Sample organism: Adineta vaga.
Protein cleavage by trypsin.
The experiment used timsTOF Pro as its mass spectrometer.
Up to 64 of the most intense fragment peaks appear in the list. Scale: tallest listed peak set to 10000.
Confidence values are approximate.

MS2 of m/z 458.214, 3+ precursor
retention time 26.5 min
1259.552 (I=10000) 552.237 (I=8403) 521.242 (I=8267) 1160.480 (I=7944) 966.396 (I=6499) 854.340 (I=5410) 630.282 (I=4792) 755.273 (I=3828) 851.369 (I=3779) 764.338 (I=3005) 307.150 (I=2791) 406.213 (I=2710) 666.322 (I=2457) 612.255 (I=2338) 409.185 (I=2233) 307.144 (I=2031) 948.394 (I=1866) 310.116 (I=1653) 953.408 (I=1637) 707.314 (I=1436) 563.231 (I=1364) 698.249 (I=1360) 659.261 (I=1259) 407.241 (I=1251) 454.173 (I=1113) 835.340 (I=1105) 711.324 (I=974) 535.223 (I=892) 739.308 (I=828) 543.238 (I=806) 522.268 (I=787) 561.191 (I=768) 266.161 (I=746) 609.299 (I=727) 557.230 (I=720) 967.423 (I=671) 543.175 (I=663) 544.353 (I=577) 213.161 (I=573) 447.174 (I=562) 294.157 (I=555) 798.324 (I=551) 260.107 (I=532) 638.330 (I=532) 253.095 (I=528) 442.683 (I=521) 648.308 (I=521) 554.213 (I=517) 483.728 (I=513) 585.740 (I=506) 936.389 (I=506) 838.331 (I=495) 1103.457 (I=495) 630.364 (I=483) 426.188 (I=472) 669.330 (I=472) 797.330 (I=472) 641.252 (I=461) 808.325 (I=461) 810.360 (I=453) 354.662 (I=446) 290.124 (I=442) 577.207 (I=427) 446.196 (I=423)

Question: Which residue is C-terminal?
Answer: Lysine (K).

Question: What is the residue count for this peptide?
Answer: Peptide length = 12 residues.

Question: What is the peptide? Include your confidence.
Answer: IVGHDSGWDVC(cam)K (99%)

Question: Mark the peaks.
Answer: 307.144 y2, 406.213 y3, 521.242 y4, 707.314 y5, 764.338 y6, 851.369 y7, 426.188 y7++, 966.396 y8, 1103.457 y9, 552.237 y9++, 1160.480 y10, 1259.552 y11, 630.282 y11++, 213.161 b2, 407.241 b4, 522.268 b5, 609.299 b6, 666.322 b7, 967.423 b9, 948.394 y8-H2O, 648.308 b7-H2O, 638.330 a7, 253.095 internal HD, 260.107 internal VC(cam), 294.157 internal VGH, 310.116 internal GHD, 409.185 internal VGHD

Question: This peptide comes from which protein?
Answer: galactosylceramidase (B3G4G4), residues 203 to 214 (other genes whose proteins hold it: 1).